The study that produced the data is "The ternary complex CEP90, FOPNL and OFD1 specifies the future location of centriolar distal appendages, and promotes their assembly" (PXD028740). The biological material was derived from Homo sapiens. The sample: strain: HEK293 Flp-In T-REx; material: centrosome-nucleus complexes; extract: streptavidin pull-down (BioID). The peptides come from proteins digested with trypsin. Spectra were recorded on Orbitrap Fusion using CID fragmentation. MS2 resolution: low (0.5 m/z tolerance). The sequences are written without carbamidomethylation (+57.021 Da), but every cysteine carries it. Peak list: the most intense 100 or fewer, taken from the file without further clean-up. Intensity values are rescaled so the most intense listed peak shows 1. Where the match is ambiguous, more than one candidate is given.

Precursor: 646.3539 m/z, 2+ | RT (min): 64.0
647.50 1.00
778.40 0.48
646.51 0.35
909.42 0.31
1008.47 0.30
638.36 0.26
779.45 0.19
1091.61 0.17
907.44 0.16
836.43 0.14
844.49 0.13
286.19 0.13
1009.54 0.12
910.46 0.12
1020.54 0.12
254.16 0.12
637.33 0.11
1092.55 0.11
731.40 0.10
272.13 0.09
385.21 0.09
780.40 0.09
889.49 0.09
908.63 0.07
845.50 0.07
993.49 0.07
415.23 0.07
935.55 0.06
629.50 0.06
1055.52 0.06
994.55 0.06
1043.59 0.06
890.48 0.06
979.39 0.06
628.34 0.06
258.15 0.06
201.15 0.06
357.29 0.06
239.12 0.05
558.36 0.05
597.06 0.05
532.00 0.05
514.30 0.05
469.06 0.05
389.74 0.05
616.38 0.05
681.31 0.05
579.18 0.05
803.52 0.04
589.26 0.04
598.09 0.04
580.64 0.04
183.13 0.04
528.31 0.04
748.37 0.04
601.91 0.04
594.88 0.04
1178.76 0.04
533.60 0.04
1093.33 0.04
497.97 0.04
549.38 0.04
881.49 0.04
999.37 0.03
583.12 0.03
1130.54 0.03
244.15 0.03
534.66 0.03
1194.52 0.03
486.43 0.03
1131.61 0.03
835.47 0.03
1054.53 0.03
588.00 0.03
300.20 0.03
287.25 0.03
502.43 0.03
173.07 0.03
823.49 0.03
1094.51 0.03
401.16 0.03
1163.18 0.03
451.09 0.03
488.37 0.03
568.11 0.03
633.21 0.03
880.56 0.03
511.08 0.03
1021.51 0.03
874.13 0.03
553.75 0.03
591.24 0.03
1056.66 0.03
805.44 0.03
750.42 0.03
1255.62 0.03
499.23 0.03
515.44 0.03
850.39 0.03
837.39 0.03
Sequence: VTAIEPIINHGGA
Certainty: near certain
Lower-ranked matches: n/a
Modified residues: none; Chemical formula: C57H94N16O18; Calculated mass: 1290.6932 Da; Error: +0.0 ppm; Explained intensity: 27%; Bond coverage: 6 of 12; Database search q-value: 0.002; Protein's organism: Homo sapiens; Observed mass: 1290.693 Da
Peaks accounted for:
| m/z | ion |
|---|---|
| 681.31 | y7 |
| 778.40 | y8 |
| 389.74 | y8²⁺ |
| 907.44 | y9 |
| 1020.54 | y10 |
| 1091.61 | y11 |
| 597.06 | y12²⁺ |
| 201.15 | b2 |
| 272.13 | b3 |
| 385.21 | b4 |
| 514.30 | b5 |
| 183.13 | b2-H2O |
| 254.16 | b3-H2O |
| 173.07 | a2 |
| 244.15 | a3 |
| 357.29 | a4 |
| 637.33 | parent-H2O²⁺ |
| 779.45 | y8 iso1 |
| 908.63 | y9 iso1 |
| 1021.51 | y10 iso1 |
| 1092.55 | y11 iso1 |